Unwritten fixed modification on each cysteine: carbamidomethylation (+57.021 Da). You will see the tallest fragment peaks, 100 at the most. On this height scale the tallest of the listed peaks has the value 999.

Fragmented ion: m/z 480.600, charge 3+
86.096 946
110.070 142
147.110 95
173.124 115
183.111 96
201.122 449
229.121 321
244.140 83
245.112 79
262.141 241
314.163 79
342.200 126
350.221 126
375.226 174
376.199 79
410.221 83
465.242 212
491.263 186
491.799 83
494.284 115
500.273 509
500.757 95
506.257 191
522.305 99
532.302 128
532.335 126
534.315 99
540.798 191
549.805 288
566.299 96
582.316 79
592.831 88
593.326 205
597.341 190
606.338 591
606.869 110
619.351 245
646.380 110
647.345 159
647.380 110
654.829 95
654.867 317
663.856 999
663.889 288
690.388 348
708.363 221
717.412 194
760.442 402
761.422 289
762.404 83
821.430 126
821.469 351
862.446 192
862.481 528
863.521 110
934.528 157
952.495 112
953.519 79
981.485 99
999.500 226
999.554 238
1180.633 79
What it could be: {"LDLVHTAALMLDK": "99%"}
Formula: C64H110N16O19S
Theoretical neutral mass: 1438.7854 Da
Protein: U5 small nuclear ribonucleoprotein 200 kDa helicase (SNRNP200, O75643)
Location: 954-966
Organism: Homo sapiens
Stretches of unproven order: none
Fragment ions: 86.096 imm(L/I) | 110.070 imm(H) | 147.110 y1 | 201.122 a2 | 229.121 b2 | 245.112 y2-NH3 | 262.141 y2 | 342.200 b3 | 350.221 LVH internal | 375.226 y3 | 465.242 DLVH internal | 491.263 y9-H2O^2 | 500.273 y9^2 | 506.257 y4 | 540.798 y10-H2O^2 | 549.805 y10^2 | 597.341 y11-H2O^2 | 606.338 y11^2 | 619.351 y5 | 647.345 b12^2 | 663.856 y12^2 | 690.388 y6 | 761.422 y7 | 862.481 y8 | 934.528 b9

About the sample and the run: This one is from Homo sapiens. Sample details: material: induced pluripotent stem cells; strain: 32R1-P32. Proteolytic enzyme: trypsin. Spectrometer: TripleTOF 5600.